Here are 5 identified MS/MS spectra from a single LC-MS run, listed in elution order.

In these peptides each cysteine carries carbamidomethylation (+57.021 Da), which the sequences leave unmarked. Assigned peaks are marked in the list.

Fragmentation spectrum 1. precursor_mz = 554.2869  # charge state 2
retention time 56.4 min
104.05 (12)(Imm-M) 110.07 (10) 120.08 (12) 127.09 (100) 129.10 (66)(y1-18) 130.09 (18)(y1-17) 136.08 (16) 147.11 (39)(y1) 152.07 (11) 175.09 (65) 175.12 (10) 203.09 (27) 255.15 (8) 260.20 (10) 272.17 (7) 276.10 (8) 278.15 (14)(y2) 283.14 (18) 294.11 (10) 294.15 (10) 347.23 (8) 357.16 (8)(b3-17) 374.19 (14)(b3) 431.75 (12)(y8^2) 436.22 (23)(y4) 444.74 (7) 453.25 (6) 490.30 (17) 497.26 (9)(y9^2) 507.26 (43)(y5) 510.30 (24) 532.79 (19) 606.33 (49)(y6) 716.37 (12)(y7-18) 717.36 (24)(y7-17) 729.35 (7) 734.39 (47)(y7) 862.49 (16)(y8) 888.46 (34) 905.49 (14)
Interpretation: [Carbamyl]-AMKQVAGTMK, 0.99
Modified residues: carbamylation on the N-terminus
Precursor error: +1.5 ppm
Explained intensity: 47%
Precursor neutral mass: 1106.559 Da

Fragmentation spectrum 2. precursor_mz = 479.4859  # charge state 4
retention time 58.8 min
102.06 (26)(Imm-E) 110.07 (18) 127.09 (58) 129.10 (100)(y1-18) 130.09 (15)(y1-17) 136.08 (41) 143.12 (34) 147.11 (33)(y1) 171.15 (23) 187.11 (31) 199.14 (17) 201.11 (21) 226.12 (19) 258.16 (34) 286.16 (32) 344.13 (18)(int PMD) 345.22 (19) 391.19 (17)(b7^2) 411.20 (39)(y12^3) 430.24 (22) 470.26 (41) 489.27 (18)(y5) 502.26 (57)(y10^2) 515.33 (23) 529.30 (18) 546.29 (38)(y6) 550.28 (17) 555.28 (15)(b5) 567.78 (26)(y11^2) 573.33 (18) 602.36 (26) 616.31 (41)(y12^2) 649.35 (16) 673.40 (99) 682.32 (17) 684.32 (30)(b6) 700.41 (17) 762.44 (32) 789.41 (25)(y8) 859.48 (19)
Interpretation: PKVDDEPMDVDKGPGSTK, 0.90
Modified residues: none
Precursor error: +5.4 ppm
Explained intensity: 41%
Precursor neutral mass: 1913.914 Da

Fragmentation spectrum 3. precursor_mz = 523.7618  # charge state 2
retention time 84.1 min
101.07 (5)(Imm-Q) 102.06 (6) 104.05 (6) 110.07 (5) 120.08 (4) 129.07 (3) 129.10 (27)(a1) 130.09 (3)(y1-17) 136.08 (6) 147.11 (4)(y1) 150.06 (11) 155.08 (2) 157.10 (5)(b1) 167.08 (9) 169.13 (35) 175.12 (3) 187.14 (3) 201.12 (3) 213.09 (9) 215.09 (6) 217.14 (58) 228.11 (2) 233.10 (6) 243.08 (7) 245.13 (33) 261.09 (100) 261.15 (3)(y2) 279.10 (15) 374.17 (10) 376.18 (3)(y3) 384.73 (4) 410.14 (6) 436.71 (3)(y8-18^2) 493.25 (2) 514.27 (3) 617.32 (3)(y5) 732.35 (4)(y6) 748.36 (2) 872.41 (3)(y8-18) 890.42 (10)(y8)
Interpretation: [Carbamyl]-IGTDIQDNK, 0.99
Modified residues: carbamylation on the N-terminus
Precursor error: +4.8 ppm
Explained intensity: 17%
Precursor neutral mass: 1045.509 Da

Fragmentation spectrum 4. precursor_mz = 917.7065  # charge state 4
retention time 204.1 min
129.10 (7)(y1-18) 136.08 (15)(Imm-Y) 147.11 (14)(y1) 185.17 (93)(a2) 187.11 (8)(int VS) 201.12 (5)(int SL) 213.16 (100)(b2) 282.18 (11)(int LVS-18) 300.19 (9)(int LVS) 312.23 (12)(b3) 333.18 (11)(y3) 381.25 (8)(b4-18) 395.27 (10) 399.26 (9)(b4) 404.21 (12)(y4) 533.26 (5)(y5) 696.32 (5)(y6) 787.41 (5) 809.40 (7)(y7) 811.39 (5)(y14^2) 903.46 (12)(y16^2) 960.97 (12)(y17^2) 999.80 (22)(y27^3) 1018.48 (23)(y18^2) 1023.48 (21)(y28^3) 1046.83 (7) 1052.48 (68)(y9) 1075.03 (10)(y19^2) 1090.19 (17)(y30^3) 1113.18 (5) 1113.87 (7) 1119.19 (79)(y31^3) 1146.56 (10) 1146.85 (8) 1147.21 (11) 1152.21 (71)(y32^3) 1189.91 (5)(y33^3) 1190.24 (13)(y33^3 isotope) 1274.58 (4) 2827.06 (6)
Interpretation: VLVSLSAGGRDEGNYLDDALVRQDAQDLYEAGEK selected as M+1, 0.85
Modified residues: none
Explained intensity: 90%
Precursor neutral mass: 3666.797 Da (M+1 peak)

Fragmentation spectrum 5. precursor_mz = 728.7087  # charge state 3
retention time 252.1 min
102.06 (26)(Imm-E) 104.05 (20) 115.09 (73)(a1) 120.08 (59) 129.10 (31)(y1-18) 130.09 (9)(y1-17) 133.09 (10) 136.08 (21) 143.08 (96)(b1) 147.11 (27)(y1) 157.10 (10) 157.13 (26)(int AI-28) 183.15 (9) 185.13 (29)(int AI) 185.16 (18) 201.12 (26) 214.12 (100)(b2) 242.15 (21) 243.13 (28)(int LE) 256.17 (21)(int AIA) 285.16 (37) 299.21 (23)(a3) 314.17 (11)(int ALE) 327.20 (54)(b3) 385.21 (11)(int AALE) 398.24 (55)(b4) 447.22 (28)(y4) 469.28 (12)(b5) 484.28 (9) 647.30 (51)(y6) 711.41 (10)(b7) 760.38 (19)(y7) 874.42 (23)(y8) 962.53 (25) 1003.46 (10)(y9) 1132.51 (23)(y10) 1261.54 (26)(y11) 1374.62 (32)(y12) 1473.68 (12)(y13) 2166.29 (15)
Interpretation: [Carbamyl]-VAIAALEVLEEENLAENADK, 0.99
Modified residues: carbamylation on the N-terminus
Precursor error: +3.9 ppm
Explained intensity: 76%
Precursor neutral mass: 2183.104 Da

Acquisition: The biological material was derived from Homo sapiens. Digestion enzyme: trypsin. Fragmentation by HCD.